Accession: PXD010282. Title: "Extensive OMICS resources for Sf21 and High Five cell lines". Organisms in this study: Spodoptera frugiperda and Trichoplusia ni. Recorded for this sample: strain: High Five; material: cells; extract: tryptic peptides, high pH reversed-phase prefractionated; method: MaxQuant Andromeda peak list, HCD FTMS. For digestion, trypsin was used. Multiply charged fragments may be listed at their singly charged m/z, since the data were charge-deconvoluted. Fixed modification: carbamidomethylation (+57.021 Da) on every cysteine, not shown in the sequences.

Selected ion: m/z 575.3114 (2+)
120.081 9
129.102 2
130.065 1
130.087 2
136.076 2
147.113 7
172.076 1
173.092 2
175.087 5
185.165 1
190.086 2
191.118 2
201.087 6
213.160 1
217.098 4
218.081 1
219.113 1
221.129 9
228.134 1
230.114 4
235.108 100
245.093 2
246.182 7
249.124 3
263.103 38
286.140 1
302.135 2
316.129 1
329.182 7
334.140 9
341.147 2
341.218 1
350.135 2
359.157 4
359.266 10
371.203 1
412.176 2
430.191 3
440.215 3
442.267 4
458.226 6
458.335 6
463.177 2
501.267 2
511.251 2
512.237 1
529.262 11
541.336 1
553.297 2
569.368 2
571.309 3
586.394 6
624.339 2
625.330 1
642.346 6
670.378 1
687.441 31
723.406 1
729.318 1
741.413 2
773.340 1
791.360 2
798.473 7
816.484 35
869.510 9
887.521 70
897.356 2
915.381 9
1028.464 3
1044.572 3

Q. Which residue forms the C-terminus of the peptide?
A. Lysine, i.e. K.

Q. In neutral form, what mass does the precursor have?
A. Computed: 1148.608 Da. Method: (m/z − 1.00728) × 2.

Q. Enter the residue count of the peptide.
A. Length: 10 residues.

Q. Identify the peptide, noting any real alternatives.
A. DFAETQVIVK (confidence 0.99)

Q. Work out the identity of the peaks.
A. F immonium (120.081), y(1)-18 (129.102), y(1)-17 (130.087), y(1) (147.113), int(AE-28) (173.092), int(VI-28) (185.165), int(FA-28) (191.118), int(AE) (201.087), int(VI) (213.160), int(FA) (219.113), int(QV) (228.134), int(TQ) (230.114), a(2) (235.108), b(2)-18 (245.093), y(2) (246.182), b(2) (263.103), int(AET) (302.135), b(3)-18 (316.129), int(TQV) (329.182), b(3) (334.140), int(ETQ-18) (341.147), int(QVI) (341.218), int(ETQ) (359.157), y(3) (359.266), int(AETQ) (430.191), int(TQVI) (442.267), int(ETQV) (458.226), y(4) (458.335), y(5)-17 (569.368), y(5) (586.394), y(6) (687.441), b(7)-18 (773.340), b(7) (791.360), y(7)-18 (798.473), y(7) (816.484), y(8)-18 (869.510), y(8) (887.521)

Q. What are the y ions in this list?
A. y1, y2, y3, y4, y5, y6, y7 and y8.

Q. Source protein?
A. GMP synthase (glutamine-hydrolyzing) (LOC118271647, A0A9R0D7N3, Spodoptera frugiperda), residues 472 to 481 (shared; other genes: 1).

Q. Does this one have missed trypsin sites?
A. The peptide contains none.

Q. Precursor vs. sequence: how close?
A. Calculated m/z: 575.3111; error: +0.4 ppm.